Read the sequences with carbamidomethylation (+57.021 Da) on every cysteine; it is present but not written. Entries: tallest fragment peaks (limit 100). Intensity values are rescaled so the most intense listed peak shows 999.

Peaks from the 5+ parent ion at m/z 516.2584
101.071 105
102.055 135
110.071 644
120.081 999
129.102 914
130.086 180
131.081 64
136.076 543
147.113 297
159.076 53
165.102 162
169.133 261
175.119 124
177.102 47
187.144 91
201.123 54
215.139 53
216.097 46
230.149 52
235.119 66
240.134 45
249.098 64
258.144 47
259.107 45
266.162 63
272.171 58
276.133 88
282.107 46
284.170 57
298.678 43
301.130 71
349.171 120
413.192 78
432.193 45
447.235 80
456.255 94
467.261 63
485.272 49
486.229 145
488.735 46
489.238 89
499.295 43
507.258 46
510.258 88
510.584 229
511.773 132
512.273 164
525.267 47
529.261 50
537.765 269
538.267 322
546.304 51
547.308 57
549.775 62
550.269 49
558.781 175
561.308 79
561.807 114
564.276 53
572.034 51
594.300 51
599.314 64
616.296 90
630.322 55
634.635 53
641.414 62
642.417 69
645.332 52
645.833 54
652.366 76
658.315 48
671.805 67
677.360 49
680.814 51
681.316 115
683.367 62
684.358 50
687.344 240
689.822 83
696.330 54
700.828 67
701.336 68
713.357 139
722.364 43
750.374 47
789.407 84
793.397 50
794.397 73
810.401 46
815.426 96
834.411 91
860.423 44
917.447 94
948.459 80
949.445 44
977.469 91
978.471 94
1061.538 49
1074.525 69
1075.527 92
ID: FQHPSHELLKEN[+0.9840]GFTQHVYHK
Estimated probability: 98%
Other candidates: none in contention
Modified residues: deamidation on N12
Elemental formula: C118H169N33O33
Theoretical neutral mass: 2576.2561 Da
Precursor error: -0.2 ppm
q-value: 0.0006
Measured neutral mass: 2576.256 Da
Assignments: immonium Q (101.071), immonium E (102.055), immonium H (110.071), immonium F (120.081), y1-H2O+ (129.102), y1-NH3+ (130.086), immonium Y (136.076), y1+ (147.113), b2-NH3+ (259.107), y2-H2O+ (266.162), b2+ (276.133), y2+ (284.170), b3+ (413.192), b7++ (432.193), y3+ (447.235), b8++ (488.735), y4+ (546.304), y9-H2O++ (549.775), y9-NH3++ (550.269), y9++ (558.781), int(PSHEL) (564.276), y10++ (616.296), y11-H2O++ (671.805), int(PSHELL) (677.360), y11++ (680.814), y5+ (683.367), y18+++ (722.364), y6-NH3+ (794.397), y18-NH3++ (1074.525)

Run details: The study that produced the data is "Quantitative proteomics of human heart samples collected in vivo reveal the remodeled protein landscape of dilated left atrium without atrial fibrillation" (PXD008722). Sampled organism(s): Homo sapiens. Experimental condition: material: right atrium biopsy; clinical group: mitral valve regurgitation; fraction: 8. Protease used: trypsin. The peptide ions were fragmented by HCD; the mass spectrometer was Q Exactive.